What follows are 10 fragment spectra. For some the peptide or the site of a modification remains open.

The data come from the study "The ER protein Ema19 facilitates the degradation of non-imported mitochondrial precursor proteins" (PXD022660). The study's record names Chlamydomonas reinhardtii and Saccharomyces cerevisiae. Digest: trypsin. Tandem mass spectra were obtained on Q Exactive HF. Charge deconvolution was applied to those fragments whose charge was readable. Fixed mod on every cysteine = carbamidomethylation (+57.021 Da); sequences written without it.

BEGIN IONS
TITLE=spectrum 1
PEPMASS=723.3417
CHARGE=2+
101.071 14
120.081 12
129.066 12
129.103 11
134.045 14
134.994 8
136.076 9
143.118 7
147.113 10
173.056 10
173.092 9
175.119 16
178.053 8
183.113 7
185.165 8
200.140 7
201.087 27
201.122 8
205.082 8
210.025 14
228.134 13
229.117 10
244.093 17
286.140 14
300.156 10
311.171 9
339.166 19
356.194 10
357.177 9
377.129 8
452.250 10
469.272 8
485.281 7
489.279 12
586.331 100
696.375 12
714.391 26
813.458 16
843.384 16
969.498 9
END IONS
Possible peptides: {"AEVSDVGNAILDGAD": 0.90}
Chemical formula: C59H96N16O26
Calculated monoisotopic mass: 1444.6682 Da
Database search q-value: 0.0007
Taxon: Saccharomyces cerevisiae
Observed mass: 1444.669 Da
Annotated peaks: 134.05 y_1 | 173.09 a_2 | 201.09 b_2 | 205.08 y_2 | 244.09 y_3-H2O | 300.16 b_3 | 377.13 y_4 | 843.38 b_9

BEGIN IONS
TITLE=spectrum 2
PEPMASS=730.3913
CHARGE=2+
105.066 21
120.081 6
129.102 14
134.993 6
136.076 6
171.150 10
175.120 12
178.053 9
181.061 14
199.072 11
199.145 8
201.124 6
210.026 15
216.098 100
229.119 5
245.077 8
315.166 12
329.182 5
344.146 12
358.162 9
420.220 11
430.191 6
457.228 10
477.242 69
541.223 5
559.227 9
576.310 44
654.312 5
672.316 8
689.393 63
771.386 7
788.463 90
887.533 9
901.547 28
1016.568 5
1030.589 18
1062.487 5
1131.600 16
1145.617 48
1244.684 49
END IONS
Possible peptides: unidentified
Observed mass: 1458.768 Da

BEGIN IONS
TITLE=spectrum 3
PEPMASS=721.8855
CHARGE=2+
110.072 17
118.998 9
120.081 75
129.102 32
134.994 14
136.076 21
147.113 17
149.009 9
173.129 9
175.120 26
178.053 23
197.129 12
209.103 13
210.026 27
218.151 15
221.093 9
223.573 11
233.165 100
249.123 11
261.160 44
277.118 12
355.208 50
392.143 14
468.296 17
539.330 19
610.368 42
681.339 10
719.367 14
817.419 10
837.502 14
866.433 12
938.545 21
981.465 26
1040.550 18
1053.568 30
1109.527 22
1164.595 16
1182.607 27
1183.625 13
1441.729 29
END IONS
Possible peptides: {"LFEDTNLAAIHAK": 0.99}
Chemical formula: C65H103N17O20
Calculated monoisotopic mass: 1441.7565 Da
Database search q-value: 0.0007
Taxon: Saccharomyces cerevisiae
Observed mass: 1441.756 Da
Annotated peaks: 110.07 immonium H | 120.08 immonium F | 129.10 y_1-H2O | 147.11 y_1 | 209.10 int(HA) | 218.15 y_2 | 233.17 a_2 | 249.12 int(FE-CO) | 261.16 b_2 | 277.12 int(FE) | 355.21 y_3 | 392.14 int(FED) | 468.30 y_4 | 539.33 y_5 | 610.37 y_6 | 837.50 y_8 | 938.55 y_9 | 1053.57 y_10 | 1164.60 y_11-H2O | 1182.61 y_11

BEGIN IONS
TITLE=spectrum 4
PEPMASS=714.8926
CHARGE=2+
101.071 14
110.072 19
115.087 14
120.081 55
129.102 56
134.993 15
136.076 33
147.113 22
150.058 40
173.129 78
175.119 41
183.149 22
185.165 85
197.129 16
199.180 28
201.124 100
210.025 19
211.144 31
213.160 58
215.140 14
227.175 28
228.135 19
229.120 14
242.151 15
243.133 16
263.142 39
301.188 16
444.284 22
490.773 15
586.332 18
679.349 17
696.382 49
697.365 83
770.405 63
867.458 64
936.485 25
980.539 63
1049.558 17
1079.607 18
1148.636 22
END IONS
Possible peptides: {"VLENKADPLVSLM": 0.99}
Chemical formula: C63H109N15O20S
Calculated monoisotopic mass: 1427.7694 Da
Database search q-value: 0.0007
Taxon: Saccharomyces cerevisiae
Observed mass: 1427.771 Da
Annotated peaks: 150.06 y_1 | 185.17 a_2 | 213.16 b_2 | 263.14 y_2 | 490.77 b_9++ | 770.41 b_7 | 867.46 b_8 | 980.54 b_9 | 1079.61 b_10 | 1148.64 b_11-H2O

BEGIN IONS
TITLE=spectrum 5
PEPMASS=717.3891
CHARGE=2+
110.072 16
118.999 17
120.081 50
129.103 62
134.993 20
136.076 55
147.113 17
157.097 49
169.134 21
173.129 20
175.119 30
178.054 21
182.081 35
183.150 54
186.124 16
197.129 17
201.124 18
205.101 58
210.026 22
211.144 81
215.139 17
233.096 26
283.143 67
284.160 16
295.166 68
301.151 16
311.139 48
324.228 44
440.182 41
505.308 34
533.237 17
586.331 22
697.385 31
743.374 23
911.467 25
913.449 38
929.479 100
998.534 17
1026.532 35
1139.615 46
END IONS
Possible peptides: {"TMDGKPVSLPLLY": 0.99}
Chemical formula: C66H108N14O19S
Calculated monoisotopic mass: 1432.7636 Da
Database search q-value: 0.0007
Taxon: Saccharomyces cerevisiae
Observed mass: 1432.764 Da
Annotated peaks: 136.08 immonium Y | 182.08 y_1 | 205.10 a_2 | 233.10 b_2 | 284.16 int(PVS) | 295.17 y_2 | 301.15 int(DGK) | 324.23 int(LPL) | 505.31 y_4 | 533.24 b_5 | 911.47 b_9-H2O | 929.48 b_9 | 998.53 a_10 | 1026.53 b_10 | 1139.62 b_11

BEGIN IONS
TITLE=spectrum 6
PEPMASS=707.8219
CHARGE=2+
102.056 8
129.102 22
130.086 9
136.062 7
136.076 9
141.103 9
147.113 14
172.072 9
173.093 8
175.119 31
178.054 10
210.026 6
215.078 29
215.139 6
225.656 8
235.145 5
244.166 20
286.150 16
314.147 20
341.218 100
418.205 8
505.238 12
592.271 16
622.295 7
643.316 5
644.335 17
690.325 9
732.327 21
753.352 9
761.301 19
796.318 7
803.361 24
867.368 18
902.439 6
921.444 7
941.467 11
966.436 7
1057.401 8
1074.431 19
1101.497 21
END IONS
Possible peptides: {"[+43.0058]-GNVCGDAKNDPPK": 0.75}
Observed mass: 1413.629 Da
Annotated peaks: 129.10 y_1-H2O | 130.09 y_1-NH3 | 147.11 y_1 | 215.08 b_2 | 244.17 y_2 | 286.15 a_3 | 314.15 b_3 | 341.22 y_3 | 592.27 y_11-NH3++ | 941.47 y_9 | 1057.40 b_10-NH3 | 1074.43 b_10 | 1101.50 y_10

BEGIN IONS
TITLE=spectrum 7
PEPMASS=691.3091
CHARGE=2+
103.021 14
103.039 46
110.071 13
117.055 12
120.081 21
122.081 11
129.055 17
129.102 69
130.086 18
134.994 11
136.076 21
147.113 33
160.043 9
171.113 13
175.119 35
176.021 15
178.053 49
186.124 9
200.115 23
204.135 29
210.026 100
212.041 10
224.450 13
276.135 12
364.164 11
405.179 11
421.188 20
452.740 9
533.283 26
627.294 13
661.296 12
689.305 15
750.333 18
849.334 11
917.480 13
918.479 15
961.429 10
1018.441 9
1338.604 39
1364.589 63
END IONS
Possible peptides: {"[+43.0058]-RYGICGPNGCGK": 0.85}
Chemical formula: C55H88N20O18S2
Calculated monoisotopic mass: 1380.6027 Da
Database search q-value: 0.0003
Taxon: Saccharomyces cerevisiae
Observed mass: 1380.604 Da
Annotated peaks: 129.10 y_1-H2O | 130.09 y_1-NH3 | 136.08 immonium Y | 147.11 y_1 | 186.12 y_2-H2O | 200.12 b_1 | 204.14 y_2 | 364.16 y_3 | 421.19 y_4 | 533.28 b_4 | 689.31 y_7 | 750.33 b_6 | 849.33 y_8 | 961.43 b_8 | 1018.44 b_9

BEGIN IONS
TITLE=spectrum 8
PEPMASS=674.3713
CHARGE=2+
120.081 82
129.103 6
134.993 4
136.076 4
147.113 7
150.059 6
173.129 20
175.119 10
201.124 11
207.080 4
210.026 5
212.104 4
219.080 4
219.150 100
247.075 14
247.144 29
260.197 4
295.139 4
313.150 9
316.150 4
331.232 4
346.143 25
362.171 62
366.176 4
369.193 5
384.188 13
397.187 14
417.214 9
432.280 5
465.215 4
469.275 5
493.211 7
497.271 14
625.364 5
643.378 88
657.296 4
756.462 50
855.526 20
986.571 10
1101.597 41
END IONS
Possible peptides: {"FVDMVLPNTALK": 0.99}
Chemical formula: C62H102N14O17S
Calculated monoisotopic mass: 1346.7268 Da
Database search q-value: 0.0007
Taxon: Saccharomyces cerevisiae
Observed mass: 1346.728 Da
Annotated peaks: 120.08 immonium F | 129.10 y_1-H2O | 147.11 y_1 | 212.10 int(PN) | 219.08 int(DM-CO) | 219.15 a_2 | 247.08 int(DM) | 247.14 b_2 | 260.20 y_2 | 295.14 int(PNT-H2O) | 313.15 int(PNT) | 331.23 y_3 | 346.14 int(VDM) | 362.17 b_3 | 384.19 int(PNTA) | 432.28 y_4 | 465.22 a_4 | 493.21 b_4 | 497.27 int(PNTAL) | 625.36 y_6-H2O | 643.38 y_6 | 756.46 y_7 | 855.53 y_8 | 986.57 y_9 | 1101.60 y_10

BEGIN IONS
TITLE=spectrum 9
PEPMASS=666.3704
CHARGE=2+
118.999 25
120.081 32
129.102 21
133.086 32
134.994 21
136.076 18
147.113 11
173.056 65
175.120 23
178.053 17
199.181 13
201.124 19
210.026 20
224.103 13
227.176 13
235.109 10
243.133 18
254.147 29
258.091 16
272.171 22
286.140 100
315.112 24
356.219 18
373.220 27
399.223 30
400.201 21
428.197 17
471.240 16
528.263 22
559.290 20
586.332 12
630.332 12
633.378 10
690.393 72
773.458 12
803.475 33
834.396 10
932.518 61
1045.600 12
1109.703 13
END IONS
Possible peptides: {"YALQLLAPCGIL": 0.60}
Observed mass: 1330.726 Da
Annotated peaks: 136.08 immonium Y | 227.18 y_2-H2O | 235.11 b_2 | 559.29 y_5 | 630.33 y_6 | 773.46 b_7

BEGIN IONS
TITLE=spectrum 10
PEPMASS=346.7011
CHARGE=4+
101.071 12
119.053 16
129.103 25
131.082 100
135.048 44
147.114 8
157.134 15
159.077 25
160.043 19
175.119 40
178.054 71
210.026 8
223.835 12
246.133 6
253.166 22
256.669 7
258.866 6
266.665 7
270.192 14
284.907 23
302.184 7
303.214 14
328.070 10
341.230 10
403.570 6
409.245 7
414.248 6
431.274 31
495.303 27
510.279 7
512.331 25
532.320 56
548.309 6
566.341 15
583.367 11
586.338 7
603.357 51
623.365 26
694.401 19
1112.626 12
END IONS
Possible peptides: {"SAIRPAGQATQKR": 0.99}
Chemical formula: C57H102N22O18
Calculated monoisotopic mass: 1382.7742 Da
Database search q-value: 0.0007
Observed mass: 1382.775 Da
Annotated peaks: 101.07 immonium Q | 131.08 a_2 | 159.08 b_2 | 175.12 y_1 | 266.67 y_4++ | 270.19 int(IR) | 302.18 y_5++ | 303.21 y_2 | 341.23 int(AIR) | 409.25 y_11+++ | 414.25 y_3-NH3 | 431.27 y_3 | 532.32 y_4 | 548.31 y_10-NH3++ | 586.34 y_5-NH3 | 603.36 y_5 | 1112.63 y_10